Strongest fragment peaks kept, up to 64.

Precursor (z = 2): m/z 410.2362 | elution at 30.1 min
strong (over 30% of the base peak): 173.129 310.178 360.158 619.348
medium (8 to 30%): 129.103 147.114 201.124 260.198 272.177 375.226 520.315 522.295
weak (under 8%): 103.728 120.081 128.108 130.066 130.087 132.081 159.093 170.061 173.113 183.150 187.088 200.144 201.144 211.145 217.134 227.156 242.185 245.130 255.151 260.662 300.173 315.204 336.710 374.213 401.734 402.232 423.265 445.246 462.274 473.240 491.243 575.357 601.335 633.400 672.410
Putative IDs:
1) SLPFDLK, 99%
Molecular formula: C39H62N8O11 | Theoretical neutral mass: 818.4538 Da | Intensity explained: 79% | Cleavages seen: 5 of 6 | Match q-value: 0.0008 | Measured neutral mass: 818.458 Da | Residues the ladder does not order: S1-L2
Peak labels: 147.11 y1 +K, 260.20 y2 +L, 375.23 y3 +D, 522.30 y4 +F, 619.35 y5 +P, 310.18 y5(2+), 201.12 b2 +SL, 445.25 b4 +PF, 129.10 y1-H2O, 130.09 y1-NH3, 242.19 y2-H2O, 601.34 y5-H2O, 173.13 a2, 183.15 int LP-CO, 211.15 int LP, 217.13 int PF-CO, 245.13 int PF, 360.16 int PFD, 473.24 int LPFD, 120.08 Imm-F

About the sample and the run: Label-free proteomics of sulfate-reducing bacteria grown on different alcohols as electron donors, with lactate as a non-alcohol control, to identify the alcohol dehydrogenases and aldehyde oxidoreductases used. Desulfofundulus kuznetsovii TPOSR was grown on methanol, ethanol, propanediols, butanol, pentanol and heptanol, with and without cobalt and vitamin B12. Desulfofundulus australicum and Solidesulfovibrio carbinolicus were grown on methanol, ethanol and lactate, in biological triplicates. Recorded for this sample: material: cells; genotype: wild type; treatment: electron donor: methanol; dose: 20 mM; medium: sulfate basal medium with cobalt and vitamin B12; time: mid-exponential phase. Digestion: trypsin. Fragmentation: HCD; instrument: Orbitrap Exploris 480.